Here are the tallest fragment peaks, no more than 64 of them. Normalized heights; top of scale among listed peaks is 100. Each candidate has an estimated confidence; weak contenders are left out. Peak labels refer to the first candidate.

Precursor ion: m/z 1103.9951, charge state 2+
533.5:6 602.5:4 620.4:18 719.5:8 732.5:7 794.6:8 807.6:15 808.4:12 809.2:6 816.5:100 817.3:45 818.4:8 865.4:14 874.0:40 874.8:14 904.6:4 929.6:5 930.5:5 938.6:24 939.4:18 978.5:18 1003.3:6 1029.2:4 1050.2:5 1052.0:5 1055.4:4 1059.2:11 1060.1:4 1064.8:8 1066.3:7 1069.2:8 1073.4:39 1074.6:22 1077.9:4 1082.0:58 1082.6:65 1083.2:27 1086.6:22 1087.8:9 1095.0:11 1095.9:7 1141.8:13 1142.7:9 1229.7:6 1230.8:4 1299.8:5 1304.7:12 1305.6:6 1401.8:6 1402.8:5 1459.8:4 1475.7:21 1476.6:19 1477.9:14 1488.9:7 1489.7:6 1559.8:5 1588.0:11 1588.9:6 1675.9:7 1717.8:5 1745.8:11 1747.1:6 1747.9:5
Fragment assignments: 533.5 [y(4)], 620.4 [y(5) +S], 719.5 [y(6) +V], 978.5 [y(8) +C[Carbamidomethyl]V], 1141.8 [y(9) +Y], 1304.7 [y(10) +Y], 1475.7 [y(12) +GN], 816.5 [y(13)^2 +R], 874.0 [y(14)^2 +D], 938.6 [y(15)^2 +E], 732.5 [b(6)], 1229.7 [b(10)], 794.6 [b(13)^2 +C[Carbamidomethyl]VV], 1745.8 [b(15) +SA], 602.5 [y(5)-18], 1401.8 [y(11)-17], 807.6 [y(13)-18^2], 929.6 [y(15)-18^2], 1559.8 [a(13)], 1717.8 [a(15)], 1095.0 [precursor-18^2], 1142.7 [y(9) 13C], 1230.8 [b(10) 13C], 1305.6 [y(10) 13C], 1402.8 [y(11)-17 13C], 1476.6 [y(12) 13C]
Match: TTEEDRGNYYC[Carbamidomethyl]VVSAWTR
Confidence in the match: secure, 99%
Modified residues: carbamidomethylation on C11
Error: +0.3 ppm
Species: Mus musculus

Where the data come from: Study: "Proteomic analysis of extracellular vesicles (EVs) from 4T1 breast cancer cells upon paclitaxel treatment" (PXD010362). The sample originates from Mus musculus. Recorded for this sample: strain: 4T1; material: extracellular vesicles; treatment: paclitaxel; time: 72 h; medium: EV-depleted medium with 5% FBS. MS/MS acquired on LTQ Orbitrap Elite. MS2 resolution: low (0.5 m/z tolerance).